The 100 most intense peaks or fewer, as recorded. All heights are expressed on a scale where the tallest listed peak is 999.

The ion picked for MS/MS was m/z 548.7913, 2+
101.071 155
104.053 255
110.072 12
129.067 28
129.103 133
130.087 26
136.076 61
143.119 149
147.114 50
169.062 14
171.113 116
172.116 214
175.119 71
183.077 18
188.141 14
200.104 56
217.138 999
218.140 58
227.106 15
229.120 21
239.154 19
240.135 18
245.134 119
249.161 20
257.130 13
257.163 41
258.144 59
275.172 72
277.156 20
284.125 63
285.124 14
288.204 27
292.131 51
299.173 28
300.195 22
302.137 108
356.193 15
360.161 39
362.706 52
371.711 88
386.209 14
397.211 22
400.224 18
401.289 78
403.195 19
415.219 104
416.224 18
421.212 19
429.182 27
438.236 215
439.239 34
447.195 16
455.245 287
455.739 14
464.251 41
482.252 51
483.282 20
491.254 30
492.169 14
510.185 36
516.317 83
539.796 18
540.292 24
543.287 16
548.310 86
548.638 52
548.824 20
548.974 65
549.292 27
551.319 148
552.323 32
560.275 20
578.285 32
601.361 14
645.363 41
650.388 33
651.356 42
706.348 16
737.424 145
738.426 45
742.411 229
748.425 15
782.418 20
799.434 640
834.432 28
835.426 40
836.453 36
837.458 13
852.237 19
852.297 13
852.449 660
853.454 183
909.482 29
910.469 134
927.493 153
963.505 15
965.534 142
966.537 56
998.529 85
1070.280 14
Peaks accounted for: y1 = 147.114, y2 = 275.172, y3 = 438.236, y4 = 551.319, y5 = 650.388, y6 = 737.424, y7 = 852.449, y8 = 965.534, b2 = 245.134, b3 = 360.161, b4 = 447.195, y1-18 = 129.103, y1-17 = 130.087, y2-18 = 257.163, y2-17 = 258.144, y3-17 = 421.212, y7-18 = 834.432, y7-17 = 835.426, b4-18 = 429.182, a2 = 217.138, int(ID) = 229.120, int(IY-28) = 249.161, int(IY) = 277.156, int(DSV-18) = 284.125, int(YQ) = 292.131, int(SVI) = 300.195, int(DSV) = 302.137, int(IDSV) = 415.219, imm Q = 101.071, imm M = 104.053, imm Y = 136.076, a2 13C = 218.140, int(IDSV) 13C = 416.224, y3 13C = 439.239, y4 13C = 552.323, y6 13C = 738.426, y7 13C = 853.454, y8 13C = 966.537
Leading candidate: MIDSVIYQK
P(correct): 0.99
Modified residues: none
Elemental formula: C49H81N11O15S
Error: +4.2 ppm
Share of listed intensity explained: 55%
Bonds covered: 8 of 8
Measured neutral mass: 1095.568 Da
Probable co-eluting peptide: VAQGPEDLIR [z=2] - b2 = 171.113, y1 = 175.119, y2 = 288.204, b3 = 299.173, b4 = 356.193, y3 = 401.289, y4 = 516.317, y5 = 645.363, y6 = 742.411, y7 = 799.434, y8 = 927.493, y9 = 998.529

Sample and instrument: Sample: Desulfofundulus sp. TPOSR. Experimental condition: strain: TPOSR (DSM 110707); genome: GCF_011393055.1; material: cells; treatment: lactate (20 mM) as electron donor; time: mid-exponential phase. The digest was prepared with trypsin. Spectra were acquired by HCD fragmentation; the instrument was Orbitrap Exploris 480.